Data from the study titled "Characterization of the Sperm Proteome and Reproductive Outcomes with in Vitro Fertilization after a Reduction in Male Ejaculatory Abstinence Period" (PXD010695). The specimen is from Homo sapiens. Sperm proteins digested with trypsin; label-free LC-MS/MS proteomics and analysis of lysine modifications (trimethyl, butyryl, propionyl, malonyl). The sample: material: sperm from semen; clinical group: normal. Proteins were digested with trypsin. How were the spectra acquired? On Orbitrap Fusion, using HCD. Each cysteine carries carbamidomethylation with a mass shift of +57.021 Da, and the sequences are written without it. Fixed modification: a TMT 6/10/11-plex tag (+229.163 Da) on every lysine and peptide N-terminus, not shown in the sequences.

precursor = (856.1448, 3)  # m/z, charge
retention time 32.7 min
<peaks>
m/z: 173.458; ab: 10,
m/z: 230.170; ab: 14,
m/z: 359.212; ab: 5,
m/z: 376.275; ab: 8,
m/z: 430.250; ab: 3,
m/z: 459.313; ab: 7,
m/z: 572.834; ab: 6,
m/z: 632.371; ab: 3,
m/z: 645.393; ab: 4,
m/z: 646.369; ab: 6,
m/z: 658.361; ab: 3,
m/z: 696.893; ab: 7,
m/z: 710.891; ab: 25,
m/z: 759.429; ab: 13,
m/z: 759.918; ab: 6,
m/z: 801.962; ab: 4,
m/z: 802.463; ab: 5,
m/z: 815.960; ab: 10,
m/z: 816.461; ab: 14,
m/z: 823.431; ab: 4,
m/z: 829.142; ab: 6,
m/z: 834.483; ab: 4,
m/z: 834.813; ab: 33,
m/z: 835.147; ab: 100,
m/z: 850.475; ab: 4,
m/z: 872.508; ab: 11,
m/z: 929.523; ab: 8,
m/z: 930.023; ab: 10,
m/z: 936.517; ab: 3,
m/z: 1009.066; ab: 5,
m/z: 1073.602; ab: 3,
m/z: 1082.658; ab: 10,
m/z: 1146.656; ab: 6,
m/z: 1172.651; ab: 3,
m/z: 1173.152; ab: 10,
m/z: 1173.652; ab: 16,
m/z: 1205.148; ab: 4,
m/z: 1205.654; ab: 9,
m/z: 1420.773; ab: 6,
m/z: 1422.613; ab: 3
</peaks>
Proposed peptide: EAVEKEFEPLLNWM(+15.99)K (confident)
PTMs: oxidation on M14
Formula: C110[13C]12H191N22[15N]3O32S
Mass error: +0.2 ppm
Matched intensity: 49%
Cleavages seen: 10 of 14
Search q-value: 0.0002
Organism: Homo sapiens
Neutral mass: 2565.413 Da
Order not fixed by the main ion series: V3-E4, K5-E6, P9-L10, W13-M14
Interpreted peaks:
834.813  p-CH4SO(3+)
710.891  b(8)(2+)
816.461  b(10)(2+) isotope
230.170  tag ion
872.508  b(11)(2+)
930.023  b(12)(2+) isotope
815.960  b(10)(2+)
1082.658  y(7)-CH4SO
376.275  y(1)
929.523  b(12)(2+)
459.313  y(2)-CH4SO
572.834  b(6)(2+)
646.369  b(7)(2+)
1420.773  b(8)
1146.656  y(7)
359.212  b(1)
645.393  y(3)-CH4SO
823.431  y(4)
850.475  p-NH3(3+)
658.361  b(4)
430.250  b(2)
936.517  y(5)